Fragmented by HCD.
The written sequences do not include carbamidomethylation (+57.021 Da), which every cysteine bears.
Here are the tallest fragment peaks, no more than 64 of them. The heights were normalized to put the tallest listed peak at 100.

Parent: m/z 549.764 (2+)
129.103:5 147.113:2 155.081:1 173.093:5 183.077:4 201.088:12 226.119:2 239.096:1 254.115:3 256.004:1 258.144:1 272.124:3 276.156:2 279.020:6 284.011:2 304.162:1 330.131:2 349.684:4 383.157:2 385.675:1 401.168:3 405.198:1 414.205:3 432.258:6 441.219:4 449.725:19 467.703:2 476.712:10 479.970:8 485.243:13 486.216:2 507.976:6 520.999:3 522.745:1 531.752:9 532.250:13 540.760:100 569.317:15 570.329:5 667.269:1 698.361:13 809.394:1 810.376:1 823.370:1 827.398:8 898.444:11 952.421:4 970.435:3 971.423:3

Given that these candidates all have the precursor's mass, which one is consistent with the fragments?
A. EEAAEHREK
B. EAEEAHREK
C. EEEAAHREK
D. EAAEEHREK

Candidate D: EAAEEHREK. Matches (b and y ions) = 13 for A, 13 for B, 9 for C and 18 for D.

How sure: confident
Annotation: {"y1-H2O": 129.103, "y1": 147.113, "a2": 173.093, "b2-H2O": 183.077, "b2": 201.088, "b3-H2O": 254.115, "y2-H2O": 258.144, "b3": 272.124, "y2": 276.156, "internal-AEE": 330.131, "y5++": 349.684, "b4-H2O": 383.157, "b4": 401.168, "y6-H2O++": 405.198, "y6++": 414.205, "y3": 432.258, "y7++": 449.725, "b8-H2O++": 467.703, "b8++": 476.712, "y8++": 485.243, "parent-H2O++": 540.760, "y4": 569.317, "b6": 667.269, "y5": 698.361, "y6-H2O": 809.394, "y6-NH3": 810.376, "b7": 823.370, "y6": 827.398, "y7": 898.444, "b8": 952.421}